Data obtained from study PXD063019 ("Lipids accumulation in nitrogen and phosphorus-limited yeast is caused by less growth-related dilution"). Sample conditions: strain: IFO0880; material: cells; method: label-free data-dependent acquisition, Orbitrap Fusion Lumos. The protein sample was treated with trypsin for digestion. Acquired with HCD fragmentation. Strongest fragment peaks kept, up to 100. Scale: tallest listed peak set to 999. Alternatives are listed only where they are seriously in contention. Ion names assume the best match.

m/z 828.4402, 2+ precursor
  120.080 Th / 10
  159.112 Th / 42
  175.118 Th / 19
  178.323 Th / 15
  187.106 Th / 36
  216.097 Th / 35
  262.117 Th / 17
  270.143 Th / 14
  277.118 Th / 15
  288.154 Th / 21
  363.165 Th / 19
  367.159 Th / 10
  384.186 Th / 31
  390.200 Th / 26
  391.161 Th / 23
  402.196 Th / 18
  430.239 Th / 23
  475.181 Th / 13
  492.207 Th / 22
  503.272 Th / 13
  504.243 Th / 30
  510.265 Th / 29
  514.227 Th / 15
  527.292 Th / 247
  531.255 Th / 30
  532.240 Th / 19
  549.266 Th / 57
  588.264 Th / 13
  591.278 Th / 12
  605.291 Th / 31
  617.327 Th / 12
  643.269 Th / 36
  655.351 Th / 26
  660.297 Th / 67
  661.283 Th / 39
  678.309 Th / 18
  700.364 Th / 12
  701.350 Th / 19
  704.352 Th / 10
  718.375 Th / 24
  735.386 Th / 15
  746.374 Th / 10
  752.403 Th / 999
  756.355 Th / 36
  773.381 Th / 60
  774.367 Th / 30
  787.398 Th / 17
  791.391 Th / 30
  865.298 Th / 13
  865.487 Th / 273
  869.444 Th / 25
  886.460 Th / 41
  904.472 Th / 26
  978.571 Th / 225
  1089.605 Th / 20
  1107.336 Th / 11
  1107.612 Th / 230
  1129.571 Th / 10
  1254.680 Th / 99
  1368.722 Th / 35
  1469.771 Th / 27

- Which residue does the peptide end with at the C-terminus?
  It is arginine (R).

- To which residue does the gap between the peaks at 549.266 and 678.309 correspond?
  The gap is 129.043, which matches glutamate (E), residue mass 129.043.

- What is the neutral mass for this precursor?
  1654.866 Da. Working: subtract the proton mass 1.00728 from the m/z, then multiply by 2.

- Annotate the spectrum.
    120.080 immonium F
  159.112 a2
  175.118 y1
  187.106 b2
  216.097 internal TN
  262.117 internal NF
  270.143 b3-H2O
  277.118 internal FE
  288.154 b3
  363.165 internal TNF
  384.186 b4-H2O
  390.200 internal FEL
  391.161 internal NFE
  402.196 b4
  430.239 y4
  492.207 internal TNFE
  504.243 internal NFEL
  510.265 y5-NH3
  527.292 y5
  531.255 b5-H2O
  532.240 b5-NH3
  549.266 b5
  655.351 y6
  660.297 b6-H2O
  661.283 b6-NH3
  678.309 b6
  735.386 y13++
  752.403 y7
  773.381 b7-H2O
  774.367 b7-NH3
  791.391 b7
  865.487 y8
  886.460 b8-H2O
  904.472 b8
  978.571 y9
  1089.605 y10-H2O
  1107.612 y10
  1254.680 y11
  1368.722 y12
  1469.771 y13

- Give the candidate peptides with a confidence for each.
  * SVTNFELLPQPPSAR 99%